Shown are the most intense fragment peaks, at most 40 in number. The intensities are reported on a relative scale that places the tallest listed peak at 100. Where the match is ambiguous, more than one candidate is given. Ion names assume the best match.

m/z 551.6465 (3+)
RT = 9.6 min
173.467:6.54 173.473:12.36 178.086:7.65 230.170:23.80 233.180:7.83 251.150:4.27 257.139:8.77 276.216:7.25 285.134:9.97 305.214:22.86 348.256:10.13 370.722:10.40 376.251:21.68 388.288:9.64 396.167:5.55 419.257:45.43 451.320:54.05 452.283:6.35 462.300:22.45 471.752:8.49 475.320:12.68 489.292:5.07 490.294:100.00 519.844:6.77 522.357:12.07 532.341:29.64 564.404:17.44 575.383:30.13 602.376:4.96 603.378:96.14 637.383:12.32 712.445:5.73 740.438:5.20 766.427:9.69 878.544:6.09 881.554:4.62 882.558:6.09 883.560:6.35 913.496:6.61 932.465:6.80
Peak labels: 451.320: y1; 522.357: y2; 637.383: y3; 766.427: y4; 913.496: y5; 419.257: b1; 490.294: b2; 603.378: b3; 740.438: b4; 370.722: b4^2+; 462.300: a2; 575.383: a3; 712.445: a4; 251.150: internal LH; 257.139: internal HF-CO; 285.134: internal HF; 305.214: intact tag
Peptide call: (itraq8)-NALHFEDAK(itraq8)
Certainty: near certain
Competing matches: none found
PTMs: an iTRAQ 8-plex tag on the N-terminus and an iTRAQ 8-plex tag on K9; Chemical formula: C60[13C]14H117N19[15N]2O21; Calculated mass: 1651.9143 Da; Precursor error: +2.0 ppm; Explained intensity: 66%; Cleavages seen: 8 of 8; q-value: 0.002; Protein match: Arginine biosynthesis bifunctional protein ArgJ, mitochondrial (ARG7, Q04728); Species: Saccharomyces cerevisiae

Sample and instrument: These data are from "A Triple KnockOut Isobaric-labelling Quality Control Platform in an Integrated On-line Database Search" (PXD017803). The sample material stems from Saccharomyces cerevisiae. The proteins had been digested by trypsin. Fragmentation method: HCD.